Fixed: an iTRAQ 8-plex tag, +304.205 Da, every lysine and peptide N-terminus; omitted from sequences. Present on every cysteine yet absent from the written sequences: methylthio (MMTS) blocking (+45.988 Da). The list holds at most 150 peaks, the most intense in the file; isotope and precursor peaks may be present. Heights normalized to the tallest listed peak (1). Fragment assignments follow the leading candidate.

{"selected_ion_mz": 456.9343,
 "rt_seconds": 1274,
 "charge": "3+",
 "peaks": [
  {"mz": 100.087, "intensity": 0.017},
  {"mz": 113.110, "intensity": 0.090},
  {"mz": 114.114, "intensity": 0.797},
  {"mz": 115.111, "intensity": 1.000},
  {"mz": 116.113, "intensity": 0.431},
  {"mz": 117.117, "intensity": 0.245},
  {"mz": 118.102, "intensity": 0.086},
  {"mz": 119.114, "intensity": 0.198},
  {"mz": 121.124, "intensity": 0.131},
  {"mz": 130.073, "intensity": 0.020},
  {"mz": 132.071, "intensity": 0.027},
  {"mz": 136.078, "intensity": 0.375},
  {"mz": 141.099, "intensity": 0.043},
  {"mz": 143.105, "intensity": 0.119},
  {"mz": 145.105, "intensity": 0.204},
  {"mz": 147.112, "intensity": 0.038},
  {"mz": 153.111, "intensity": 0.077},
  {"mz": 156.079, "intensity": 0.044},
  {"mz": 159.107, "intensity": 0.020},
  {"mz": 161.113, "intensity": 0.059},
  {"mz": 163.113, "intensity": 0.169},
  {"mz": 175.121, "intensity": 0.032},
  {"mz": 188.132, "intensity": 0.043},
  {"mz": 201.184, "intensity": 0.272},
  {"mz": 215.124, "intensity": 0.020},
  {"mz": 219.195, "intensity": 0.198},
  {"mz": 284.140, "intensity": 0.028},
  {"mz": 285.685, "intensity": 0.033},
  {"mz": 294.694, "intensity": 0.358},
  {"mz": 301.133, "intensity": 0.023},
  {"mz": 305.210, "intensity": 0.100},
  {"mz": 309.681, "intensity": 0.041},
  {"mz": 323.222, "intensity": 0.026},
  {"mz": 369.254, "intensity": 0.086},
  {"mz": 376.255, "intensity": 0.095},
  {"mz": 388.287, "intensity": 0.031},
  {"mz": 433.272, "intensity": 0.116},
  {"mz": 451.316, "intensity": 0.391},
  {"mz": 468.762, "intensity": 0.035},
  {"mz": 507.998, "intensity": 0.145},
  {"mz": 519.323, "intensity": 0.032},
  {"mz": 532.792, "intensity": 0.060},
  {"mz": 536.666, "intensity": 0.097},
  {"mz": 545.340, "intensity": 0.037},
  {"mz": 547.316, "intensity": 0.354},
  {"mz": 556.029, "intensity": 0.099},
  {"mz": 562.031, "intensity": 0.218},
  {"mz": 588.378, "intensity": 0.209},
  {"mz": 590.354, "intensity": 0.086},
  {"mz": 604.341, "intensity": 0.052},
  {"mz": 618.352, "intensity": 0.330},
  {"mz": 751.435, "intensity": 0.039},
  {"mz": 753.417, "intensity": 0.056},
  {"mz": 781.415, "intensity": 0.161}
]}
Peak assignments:
* 451.316 = y1
* 588.378 = y2
* 294.694 = y2²⁺
* 751.435 = y3
* 468.762 = y5²⁺
* 376.255 = b1
* 433.272 = b2
* 547.316 = b3
* 618.352 = b4
* 781.415 = b5
* 519.323 = a3
* 590.354 = a4
* 753.417 = a5
* 136.078 = Imm-Y
* 305.210 = intact tag
* 113.110 = reporter ion
* 114.114 = reporter ion
* 115.111 = reporter ion
* 116.113 = reporter ion
* 117.117 = reporter ion
* 118.102 = reporter ion
* 119.114 = reporter ion
Peptide matches:
1. AGNAYHK (0.99)
Modified residues: only the fixed ones; Elemental formula: C47[13C]14H97N17[15N]2O16; Calculated monoisotopic mass: 1367.7771 Da; Explained intensity: 69%; Bonds covered: 6 of 6; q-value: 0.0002; Stretches of unproven order: none

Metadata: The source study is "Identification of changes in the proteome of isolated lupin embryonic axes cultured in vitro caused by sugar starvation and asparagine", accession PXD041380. Organisms in this study: Lupinus albus and Lupinus mutabilis. Axes ground in liquid nitrogen, Tris buffer extraction, TCA/acetone precipitation, FASP digestion, iTRAQ 8plex labelling, pooled, high-pH reversed-phase fractionation (25 fractions), LC-MS/MS on Q Exactive. Sample conditions: material: embryonic axes; time: 96 h in vitro culture; medium: Heller medium. Protease used: trypsin. Instrument of acquisition: Q Exactive.